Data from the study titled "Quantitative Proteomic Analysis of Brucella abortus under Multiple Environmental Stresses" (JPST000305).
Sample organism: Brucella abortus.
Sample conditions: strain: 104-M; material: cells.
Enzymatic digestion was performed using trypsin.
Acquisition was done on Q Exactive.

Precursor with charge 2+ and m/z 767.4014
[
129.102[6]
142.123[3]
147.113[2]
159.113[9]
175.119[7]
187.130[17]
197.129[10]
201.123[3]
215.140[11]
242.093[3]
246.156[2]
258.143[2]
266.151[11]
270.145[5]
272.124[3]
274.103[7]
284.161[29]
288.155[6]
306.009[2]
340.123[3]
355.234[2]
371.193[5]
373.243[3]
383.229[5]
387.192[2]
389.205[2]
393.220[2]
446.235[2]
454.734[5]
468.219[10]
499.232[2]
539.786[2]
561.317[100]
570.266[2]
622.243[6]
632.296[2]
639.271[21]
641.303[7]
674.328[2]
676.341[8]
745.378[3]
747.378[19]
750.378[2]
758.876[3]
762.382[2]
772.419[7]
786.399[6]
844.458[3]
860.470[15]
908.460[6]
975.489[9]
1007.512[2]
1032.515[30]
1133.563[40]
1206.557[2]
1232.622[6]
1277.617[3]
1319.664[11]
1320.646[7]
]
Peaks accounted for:
175.12 y1+ +R
246.16 y2+ +A
393.22 y3+ +F
561.32 y5+ +PA
676.34 y6+ +D
747.38 y7+ +A
860.47 y8+ +I
975.49 y9+ +D
1032.52 y10+ +G
1133.56 y11+ +T
1232.62 y12+ +V
1319.66 y13+ +S
215.14 b2+ +IT
674.33 b7+
197.13 b2-H2O+
284.16 b3-H2O+
383.23 b4-H2O+
758.88 precursor-NH3++
201.12 int(VT)
258.14 int(VTG)
270.15 int(TSV-H2O)
274.10 int(TGD)
288.16 int(TSV)
389.21 int(TSVT)
Best candidate: ITSVTGDIADPAFAR
Reliability: 99%
PTMs: none | Chemical formula: C67H108N18O23 | Monoisotopic mass: 1532.7835 Da | Precursor error: +3.1 ppm | Protein match: NAD-dependent epimerase/dehydratase domain-containing protein (BruAb2_0141, Q579U7) | Location: 51-65 | Species: Brucella abortus | Order taken from the database: I1-T2, P11-A12